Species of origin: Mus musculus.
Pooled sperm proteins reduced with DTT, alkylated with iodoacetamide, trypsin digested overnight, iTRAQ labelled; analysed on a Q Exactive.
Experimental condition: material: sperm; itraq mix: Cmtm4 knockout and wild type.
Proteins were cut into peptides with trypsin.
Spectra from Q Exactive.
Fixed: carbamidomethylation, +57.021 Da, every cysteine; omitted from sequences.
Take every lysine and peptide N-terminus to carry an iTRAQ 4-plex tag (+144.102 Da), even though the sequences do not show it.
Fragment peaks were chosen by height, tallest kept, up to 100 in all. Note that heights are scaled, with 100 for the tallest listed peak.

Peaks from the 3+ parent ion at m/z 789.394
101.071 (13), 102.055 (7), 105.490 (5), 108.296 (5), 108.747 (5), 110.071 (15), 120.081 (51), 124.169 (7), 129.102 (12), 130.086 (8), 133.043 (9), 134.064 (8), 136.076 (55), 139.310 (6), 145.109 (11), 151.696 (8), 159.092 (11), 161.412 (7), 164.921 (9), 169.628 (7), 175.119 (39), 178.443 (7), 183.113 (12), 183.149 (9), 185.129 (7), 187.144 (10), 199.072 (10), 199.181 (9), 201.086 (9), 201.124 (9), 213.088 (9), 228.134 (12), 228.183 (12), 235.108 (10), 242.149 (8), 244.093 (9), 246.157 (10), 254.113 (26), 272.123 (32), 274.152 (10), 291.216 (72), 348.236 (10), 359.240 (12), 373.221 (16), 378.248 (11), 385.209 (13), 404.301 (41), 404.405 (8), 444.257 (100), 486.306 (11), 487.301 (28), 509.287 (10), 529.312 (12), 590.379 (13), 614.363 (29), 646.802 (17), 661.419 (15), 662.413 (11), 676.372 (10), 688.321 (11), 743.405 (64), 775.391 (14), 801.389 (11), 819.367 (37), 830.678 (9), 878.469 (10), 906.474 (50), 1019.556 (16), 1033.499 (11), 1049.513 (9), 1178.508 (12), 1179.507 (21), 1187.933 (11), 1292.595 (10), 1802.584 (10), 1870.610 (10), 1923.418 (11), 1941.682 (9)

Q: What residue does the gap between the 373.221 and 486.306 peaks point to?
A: A residue mass of 113.084, that of leucine or isoleucine (L/I), matches the observed gap of 113.085.

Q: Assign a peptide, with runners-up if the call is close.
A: EVLQEYIAGADTIMEDPATR [99%]

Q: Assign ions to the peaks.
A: {"y1": 175.119, "y4": 444.257, "y6": 688.321, "y7": 819.367, "y9": 1033.499, "b1": 274.152, "b2": 373.221, "b3": 486.306, "b4": 614.363, "b5": 743.405, "b6": 906.474, "b7": 1019.556, "a1": 246.157, "a6": 878.469, "internal IAG": 242.149, "internal GAD": 244.093, "Imm-Q": 101.071, "Imm-E": 102.055, "Imm-Y": 136.076, "cleaved tag": 145.109}

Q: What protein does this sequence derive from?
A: B-TFIID TATA-box binding protein associated factor 1 (Btaf1, E9QAE3), residues 650 to 669.

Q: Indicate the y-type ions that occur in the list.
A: y1, y4, y6, y7 and y9.

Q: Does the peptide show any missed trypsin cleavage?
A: None.

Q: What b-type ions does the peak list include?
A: b1, b2, b3, b4, b5, b6 and b7.